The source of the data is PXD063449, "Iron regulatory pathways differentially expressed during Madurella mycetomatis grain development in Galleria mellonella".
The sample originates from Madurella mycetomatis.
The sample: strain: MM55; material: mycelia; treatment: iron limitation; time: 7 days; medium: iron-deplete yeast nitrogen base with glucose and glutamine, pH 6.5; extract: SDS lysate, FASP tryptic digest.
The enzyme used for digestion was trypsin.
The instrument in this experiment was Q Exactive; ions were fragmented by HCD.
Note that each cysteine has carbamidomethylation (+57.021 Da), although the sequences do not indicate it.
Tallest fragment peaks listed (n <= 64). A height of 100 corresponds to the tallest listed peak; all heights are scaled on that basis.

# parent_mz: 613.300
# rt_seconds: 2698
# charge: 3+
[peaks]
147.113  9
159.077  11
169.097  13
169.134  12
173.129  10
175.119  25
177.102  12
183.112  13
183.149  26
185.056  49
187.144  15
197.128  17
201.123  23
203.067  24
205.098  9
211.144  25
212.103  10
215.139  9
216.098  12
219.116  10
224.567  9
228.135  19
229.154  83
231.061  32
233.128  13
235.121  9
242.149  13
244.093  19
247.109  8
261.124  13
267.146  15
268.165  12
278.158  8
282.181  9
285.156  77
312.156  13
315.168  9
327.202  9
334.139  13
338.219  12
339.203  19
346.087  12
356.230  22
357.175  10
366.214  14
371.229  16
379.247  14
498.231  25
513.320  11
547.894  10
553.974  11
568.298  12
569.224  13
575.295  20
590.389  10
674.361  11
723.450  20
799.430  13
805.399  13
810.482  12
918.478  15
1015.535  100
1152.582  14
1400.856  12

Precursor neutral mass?
It is 1836.878 Da, since (m/z − 1.00728) × 3 gives that value.

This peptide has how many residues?
Residues: 17.

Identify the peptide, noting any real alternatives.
{"DDDAGLVHPLMVANQSR": "99%"}

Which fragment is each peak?
175.119 is y_1 | 575.295 is y_5 | 674.361 is y_6 | 805.399 is y_7 | 918.478 is y_8 | 1015.535 is y_9 | 1152.582 is y_10 | 231.061 is b_2 | 346.087 is b_3 | 569.224 is b_6-H2O | 203.067 is a_2 | 242.149 is internal AGL | 244.093 is internal DAG | 285.156 is internal VAN | 357.175 is internal DAGL

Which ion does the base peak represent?
What appears at m/z 1015.535 is y_9, namely the last 9 residues (PLMVANQSR), charge 1+.